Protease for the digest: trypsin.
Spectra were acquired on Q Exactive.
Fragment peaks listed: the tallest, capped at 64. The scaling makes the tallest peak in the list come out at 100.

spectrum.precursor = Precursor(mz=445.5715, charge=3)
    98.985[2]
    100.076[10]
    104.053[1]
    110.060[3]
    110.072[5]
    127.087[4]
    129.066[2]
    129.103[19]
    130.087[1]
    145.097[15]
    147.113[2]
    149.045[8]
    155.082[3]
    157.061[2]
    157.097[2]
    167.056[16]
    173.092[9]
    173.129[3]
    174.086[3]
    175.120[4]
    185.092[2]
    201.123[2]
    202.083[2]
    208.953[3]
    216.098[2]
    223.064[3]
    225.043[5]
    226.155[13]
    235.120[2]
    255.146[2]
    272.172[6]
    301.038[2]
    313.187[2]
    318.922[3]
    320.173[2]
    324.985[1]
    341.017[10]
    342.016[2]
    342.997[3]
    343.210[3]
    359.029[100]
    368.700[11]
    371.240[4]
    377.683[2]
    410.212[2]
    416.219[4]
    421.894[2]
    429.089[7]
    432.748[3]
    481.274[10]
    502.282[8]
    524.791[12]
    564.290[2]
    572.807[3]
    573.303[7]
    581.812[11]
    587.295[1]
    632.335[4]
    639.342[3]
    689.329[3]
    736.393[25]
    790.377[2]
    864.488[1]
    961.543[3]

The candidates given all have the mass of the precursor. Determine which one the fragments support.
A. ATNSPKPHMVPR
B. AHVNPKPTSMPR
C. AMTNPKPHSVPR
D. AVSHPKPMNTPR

A fits best. b and y ions that find a matching peak: 16 for A, 3 for B, 4 for C and 3 for D.

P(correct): 99%
Assigned peaks: y1+ = 175.12; y2+ = 272.17; y3+ = 371.24; y4+ = 502.28; y5+ = 639.34; y5++ = 320.17; y6+ = 736.39; y6++ = 368.70; y7+ = 864.49; y7++ = 432.75; y8+ = 961.54; y8++ = 481.27; y9++ = 524.79; y10++ = 581.81; y11++ = 632.34; y11+++ = 421.89; b2+ = 173.09; y2-NH3+ = 255.15; y10-H2O++ = 572.81; y10-NH3++ = 573.30; b2-H2O+ = 155.08; a2+ = 145.10; internal-SPK = 313.19; imm. M = 104.05; imm. H = 110.07